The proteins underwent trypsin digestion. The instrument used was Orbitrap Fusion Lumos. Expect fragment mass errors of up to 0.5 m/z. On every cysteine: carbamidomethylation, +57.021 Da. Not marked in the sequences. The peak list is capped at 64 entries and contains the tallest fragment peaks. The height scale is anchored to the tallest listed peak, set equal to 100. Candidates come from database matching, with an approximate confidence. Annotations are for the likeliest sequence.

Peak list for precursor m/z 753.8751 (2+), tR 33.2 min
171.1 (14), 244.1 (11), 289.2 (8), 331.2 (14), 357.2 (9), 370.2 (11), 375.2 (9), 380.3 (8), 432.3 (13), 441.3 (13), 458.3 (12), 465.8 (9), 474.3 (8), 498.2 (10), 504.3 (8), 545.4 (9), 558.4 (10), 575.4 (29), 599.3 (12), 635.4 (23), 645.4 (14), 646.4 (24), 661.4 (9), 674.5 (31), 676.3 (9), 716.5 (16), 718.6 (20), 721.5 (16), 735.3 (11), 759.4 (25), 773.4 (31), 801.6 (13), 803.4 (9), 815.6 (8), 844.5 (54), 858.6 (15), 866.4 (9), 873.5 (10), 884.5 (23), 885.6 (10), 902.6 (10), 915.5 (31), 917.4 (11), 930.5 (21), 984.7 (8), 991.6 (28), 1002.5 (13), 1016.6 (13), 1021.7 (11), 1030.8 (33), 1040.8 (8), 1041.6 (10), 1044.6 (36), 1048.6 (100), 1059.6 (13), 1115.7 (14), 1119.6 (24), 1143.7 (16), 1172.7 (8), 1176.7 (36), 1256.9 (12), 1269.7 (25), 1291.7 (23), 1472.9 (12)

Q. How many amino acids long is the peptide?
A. The peptide has 16 residues.

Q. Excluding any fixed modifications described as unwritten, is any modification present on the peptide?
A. None to report.

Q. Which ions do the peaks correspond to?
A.
ion	m/z
y3	375.2
y4	504.3
y5	575.4
y6	674.5
y7	773.4
y8	844.5
y9	991.6
y10	1048.6
y11	1119.6
y12	1176.7
y13	1291.7
y13^2	646.4
b4	331.2
y5-NH3	558.4
b5-H2O	370.2
b6-H2O	441.3
b7-H2O	498.2
b8-H2O	645.4
b10-H2O	815.6

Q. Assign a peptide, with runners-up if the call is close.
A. SGADGAGFAVVAEEVK
Posterior probability: 0.99

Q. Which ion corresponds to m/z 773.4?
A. At m/z 773.4 the ion is y7, which denotes the last 7 residues (VVAEEVK), charge 1+.

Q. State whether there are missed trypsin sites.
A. No site was missed.